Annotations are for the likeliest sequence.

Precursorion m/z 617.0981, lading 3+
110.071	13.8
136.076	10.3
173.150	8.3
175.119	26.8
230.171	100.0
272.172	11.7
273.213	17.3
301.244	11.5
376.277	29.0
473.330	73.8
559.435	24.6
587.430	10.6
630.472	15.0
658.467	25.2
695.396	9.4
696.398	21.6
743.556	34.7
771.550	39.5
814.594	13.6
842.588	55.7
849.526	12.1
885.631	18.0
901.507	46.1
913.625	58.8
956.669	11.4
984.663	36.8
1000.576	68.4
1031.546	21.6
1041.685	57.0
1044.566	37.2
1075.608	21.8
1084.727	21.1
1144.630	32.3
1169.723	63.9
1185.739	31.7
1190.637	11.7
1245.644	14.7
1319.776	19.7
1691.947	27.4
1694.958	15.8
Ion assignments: 376.277 [y1 +K(tmt)], 587.430 [b1 +(tmt)-K(tmt)], 559.435 [a1], 230.171 [cleaved tag]
Top candidate: (tmt)-K(tmt)K(tmt)VIAVFK(tmt) 90%
Elemental formula: C78[13C]16H161N15[15N]4O17 | Theoretical neutral mass: 1848.2736 Da | Precursor mass error: -0.6 ppm | Backbone bonds with an ion: 2 of 7 | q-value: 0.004 | Source protein: Midasin (MDN1, Q9NU22) | Residues: 1988-1995

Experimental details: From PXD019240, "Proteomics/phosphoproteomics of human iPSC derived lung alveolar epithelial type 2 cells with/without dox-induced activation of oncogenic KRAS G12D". Taxon: Homo sapiens. The sample: strain: iPSC line with NKX2-1 GFP and SFTPC tdTomato reporters; material: iPSC-derived alveolar epithelial type 2 cells; genotype: doxycycline-inducible KRAS G12D in AAVS1; extract: whole proteome; tmt mix: doxycycline vs vehicle. Protease used: trypsin. Data were collected on Q Exactive HF-X. Note that fragments of known charge are reported as if singly charged.